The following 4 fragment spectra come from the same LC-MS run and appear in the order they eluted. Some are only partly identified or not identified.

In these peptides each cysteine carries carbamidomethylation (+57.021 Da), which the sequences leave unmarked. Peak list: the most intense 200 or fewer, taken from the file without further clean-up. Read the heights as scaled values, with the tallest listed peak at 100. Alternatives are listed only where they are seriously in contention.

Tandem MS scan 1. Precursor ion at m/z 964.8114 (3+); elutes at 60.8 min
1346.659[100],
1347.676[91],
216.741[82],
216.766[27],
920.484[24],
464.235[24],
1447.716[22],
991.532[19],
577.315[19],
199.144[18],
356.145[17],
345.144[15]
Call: VVTKESQTVETDQTPEEATEIIETSK
Estimated confidence: fairly high, 90%
Precursor error: -0.4 ppm | Explained intensity: 53% | Cleavages seen: 7 of 25 | Residues whose order the peaks leave open: T3-Q13, P15-E17, T19-I21, E23-K26
Peaks accounted for: 1346.659 is y12 | 920.484 is y8 | 464.235 is y4 | 1447.716 is y13 | 991.532 is y9 | 577.315 is y5 | 199.144 is b2 | 356.145 is internal-PEE

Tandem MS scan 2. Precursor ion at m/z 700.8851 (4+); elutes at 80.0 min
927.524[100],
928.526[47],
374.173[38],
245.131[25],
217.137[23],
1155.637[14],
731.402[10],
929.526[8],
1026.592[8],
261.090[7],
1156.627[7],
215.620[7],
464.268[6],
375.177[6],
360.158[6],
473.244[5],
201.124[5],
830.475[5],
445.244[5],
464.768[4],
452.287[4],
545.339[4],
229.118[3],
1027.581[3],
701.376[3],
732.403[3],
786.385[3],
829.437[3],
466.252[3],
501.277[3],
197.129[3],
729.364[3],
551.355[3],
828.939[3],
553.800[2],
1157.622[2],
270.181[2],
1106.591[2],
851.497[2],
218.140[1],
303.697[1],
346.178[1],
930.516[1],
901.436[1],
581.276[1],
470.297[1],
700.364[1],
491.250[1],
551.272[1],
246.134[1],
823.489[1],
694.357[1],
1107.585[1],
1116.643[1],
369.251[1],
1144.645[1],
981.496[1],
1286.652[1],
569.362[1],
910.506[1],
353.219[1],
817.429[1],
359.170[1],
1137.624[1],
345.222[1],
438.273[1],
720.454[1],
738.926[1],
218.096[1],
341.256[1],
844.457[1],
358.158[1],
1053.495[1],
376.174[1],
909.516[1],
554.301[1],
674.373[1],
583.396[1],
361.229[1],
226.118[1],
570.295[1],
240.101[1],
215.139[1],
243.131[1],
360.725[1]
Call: RLVLTHMPPVPPAGIDPDNHLEILR
Estimated confidence: low, 60%
Alternative assignments: something else, low, 40%
Peaks accounted for: 1027.581 is b9-18 | 829.437 is y15^2+ isotope | 828.939 is y15^2+ | 553.800 is y9^2+ | 1106.591 is y9 | 851.497 is b7 | 930.516 is b8-18 | 823.489 is a7 | 694.357 is y19^3+ | 1107.585 is y9 isotope | 1144.645 is b10 | 720.454 is b6 | 844.457 is y23^3+ | 554.301 is y9^2+ isotope | 583.396 is b5 | 360.725 is b6^2+

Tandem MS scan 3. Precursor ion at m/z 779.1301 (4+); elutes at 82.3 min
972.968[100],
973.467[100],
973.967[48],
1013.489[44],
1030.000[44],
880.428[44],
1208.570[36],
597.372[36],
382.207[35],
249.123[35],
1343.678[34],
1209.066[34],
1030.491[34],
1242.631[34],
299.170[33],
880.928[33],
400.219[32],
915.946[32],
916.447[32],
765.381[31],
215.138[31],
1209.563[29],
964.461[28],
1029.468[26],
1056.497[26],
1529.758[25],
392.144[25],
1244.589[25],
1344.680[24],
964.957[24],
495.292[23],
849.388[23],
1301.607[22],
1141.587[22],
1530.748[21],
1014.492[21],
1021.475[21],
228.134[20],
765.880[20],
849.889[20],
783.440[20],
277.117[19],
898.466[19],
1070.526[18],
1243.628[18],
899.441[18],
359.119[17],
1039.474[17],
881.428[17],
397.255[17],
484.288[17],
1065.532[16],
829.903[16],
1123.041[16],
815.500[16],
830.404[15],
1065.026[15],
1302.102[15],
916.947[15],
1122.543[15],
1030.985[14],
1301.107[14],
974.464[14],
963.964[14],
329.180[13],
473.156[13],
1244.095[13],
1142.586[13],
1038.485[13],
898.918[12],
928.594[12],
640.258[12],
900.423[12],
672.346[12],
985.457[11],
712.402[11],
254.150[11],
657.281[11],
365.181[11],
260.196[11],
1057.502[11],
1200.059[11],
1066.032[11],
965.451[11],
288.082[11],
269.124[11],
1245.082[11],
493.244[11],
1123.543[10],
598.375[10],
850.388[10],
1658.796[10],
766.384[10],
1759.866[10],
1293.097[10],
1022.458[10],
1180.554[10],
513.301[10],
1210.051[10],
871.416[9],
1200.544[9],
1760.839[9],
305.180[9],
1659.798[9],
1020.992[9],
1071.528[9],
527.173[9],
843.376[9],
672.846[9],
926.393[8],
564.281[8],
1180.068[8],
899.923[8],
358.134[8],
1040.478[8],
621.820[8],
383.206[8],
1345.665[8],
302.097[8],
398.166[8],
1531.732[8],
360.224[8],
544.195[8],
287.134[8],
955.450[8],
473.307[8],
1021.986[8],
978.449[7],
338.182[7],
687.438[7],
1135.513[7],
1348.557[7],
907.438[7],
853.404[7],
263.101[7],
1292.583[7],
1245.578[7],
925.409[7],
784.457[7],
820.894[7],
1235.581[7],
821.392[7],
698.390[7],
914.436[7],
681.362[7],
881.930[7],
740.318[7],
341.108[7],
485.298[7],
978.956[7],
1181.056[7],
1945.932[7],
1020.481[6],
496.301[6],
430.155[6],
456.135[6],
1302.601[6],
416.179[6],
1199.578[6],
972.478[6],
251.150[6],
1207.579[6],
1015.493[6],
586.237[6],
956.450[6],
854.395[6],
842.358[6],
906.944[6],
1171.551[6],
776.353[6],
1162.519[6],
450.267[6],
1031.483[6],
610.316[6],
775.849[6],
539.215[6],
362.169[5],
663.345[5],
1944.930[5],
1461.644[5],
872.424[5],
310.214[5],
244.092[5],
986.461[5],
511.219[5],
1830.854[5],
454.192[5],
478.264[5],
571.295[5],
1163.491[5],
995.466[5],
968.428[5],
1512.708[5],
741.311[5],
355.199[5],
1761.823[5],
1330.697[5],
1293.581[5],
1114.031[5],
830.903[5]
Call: GQITINAGDDAINATEWTTKDDADLSHLK
Estimated confidence: high, 99%
Precursor error: -1.2 ppm | Explained intensity: 67% | Cleavages seen: 25 of 28 | Residues whose order the peaks leave open: G1-I3, L28-K29
Peaks accounted for: 972.968 is y17^2+ | 973.467 is y17^2+ isotope | 973.967 is y17^2+ 2nd isotope | 1013.489 is y9 | 880.428 is y15^2+ | 1208.570 is y22^2+ | 597.372 is y5 | 382.207 is b4-18 | 1343.678 is y12 | 1209.066 is y22^2+ isotope | 1242.631 is y11 | 299.170 is b3 | 880.928 is y15^2+ isotope | 400.219 is b4 | 915.946 is y16^2+ | 916.447 is y16^2+ isotope | 765.381 is y13^2+ | 215.138 is internal-IT | 1209.563 is y22^2+ 2nd isotope | 964.461 is y17-17^2+ | 1056.497 is b11 | 1529.758 is y13 | 1244.589 is y23^2+ isotope | 1344.680 is y12 isotope | 964.957 is y17-17^2+ isotope | 495.292 is b5-18 | 1301.607 is y24^2+ isotope | 1141.587 is y10 | 1014.492 is y9 isotope | 228.134 is internal-IN | 765.880 is y13^2+ isotope | 783.440 is y7 | 898.466 is y8 | 1243.628 is y11 isotope | 359.119 is internal-AGDD | 1039.474 is b11-17 | 881.428 is y15^2+ 2nd isotope | 397.255 is y3 | 484.288 is y4 | 1065.532 is y19^2+ isotope | 829.903 is y14^2+ | 1123.041 is y20^2+ isotope | 830.404 is y14^2+ isotope | 1065.026 is y19^2+ | 1302.102 is y24^2+ 2nd isotope | 916.947 is y16^2+ 2nd isotope | 1122.543 is y20^2+ | 1301.107 is y24^2+ | 974.464 is y17^2+ 3rd isotope | 963.964 is y17-18^2+ | 329.180 is internal-TIN | 1244.095 is y23^2+ | 1142.586 is y10 isotope | 1038.485 is b11-18 | 672.346 is y12^2+ | 985.457 is b10 | 712.402 is y6 | 260.196 is y2 | 1057.502 is b11 isotope | 1200.059 is y22-17^2+ | 1066.032 is y19^2+ 2nd isotope | 965.451 is y17-17^2+ 2nd isotope | 288.082 is internal-GDD | 269.124 is internal-NAT-18 | 1245.082 is y23^2+ 2nd isotope | 1123.543 is y20^2+ 2nd isotope | 598.375 is y5 isotope | 1658.796 is y14 | 766.384 is y13^2+ 2nd isotope | 1759.866 is y15 | 513.301 is b5 | 871.416 is y15-18^2+ | 1659.798 is y14 isotope | 672.846 is y12^2+ isotope | 1180.068 is y21^2+ | 358.134 is internal-NAGD | 1040.478 is b11-17 isotope | 621.820 is y11^2+ | 302.097 is internal-DDA | 287.134 is internal-NAT | 338.182 is internal-LSH | 907.438 is y16-17^2+ | 853.404 is b9-17 | 1292.583 is y24-17^2+ | 1245.578 is y23^2+ 3rd isotope | 820.894 is y14-18^2+ | 1235.581 is y23-17^2+ | 821.392 is y14-18^2+ isotope | 698.390 is b7 | 681.362 is b7-17 | 881.930 is y15^2+ 3rd isotope | 1945.932 is y17 isotope | 1302.601 is y24^2+ 3rd isotope | 416.179 is internal-NATE | 251.150 is internal-HL | 1015.493 is y9 2nd isotope | 906.944 is y16-18^2+ | 1171.551 is y21-17^2+ | 610.316 is b6-17 | 663.345 is y12-18^2+ | 1944.930 is y17 | 244.092 is internal-AGD | 986.461 is b10 isotope | 571.295 is y10^2+ | 995.466 is y9-18 | 968.428 is b10-17 | 1114.031 is y20-17^2+ | 830.903 is y14^2+ 2nd isotope

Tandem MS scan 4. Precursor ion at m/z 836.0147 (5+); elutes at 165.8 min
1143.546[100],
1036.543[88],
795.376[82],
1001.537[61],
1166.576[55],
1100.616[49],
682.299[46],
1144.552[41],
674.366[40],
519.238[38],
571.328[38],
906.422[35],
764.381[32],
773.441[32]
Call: KIAVDAMGGDNAPQAIVEGVNQALADFSDIEIQLYGDEAK
Estimated confidence: low, 60%
Alternative assignments: something else, low, 40%
Peaks accounted for: 1143.546 is b12 | 1036.543 is y9 | 795.376 is y7 | 682.299 is y6 | 1144.552 is b12 isotope | 519.238 is y5 | 906.422 is y8-17

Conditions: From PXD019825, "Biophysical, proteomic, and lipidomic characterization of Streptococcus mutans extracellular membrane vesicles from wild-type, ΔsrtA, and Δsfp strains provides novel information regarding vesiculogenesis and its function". The sample originates from Streptococcus mutans serotype C. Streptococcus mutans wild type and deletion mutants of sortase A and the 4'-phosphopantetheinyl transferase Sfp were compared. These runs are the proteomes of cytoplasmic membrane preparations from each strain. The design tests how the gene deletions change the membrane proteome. Sample conditions: material: cytoplasmic membrane; medium: Terleckyj defined medium; genotype: srtA deletion. The sample was digested using trypsin. The spectra were recorded on Q Exactive HF.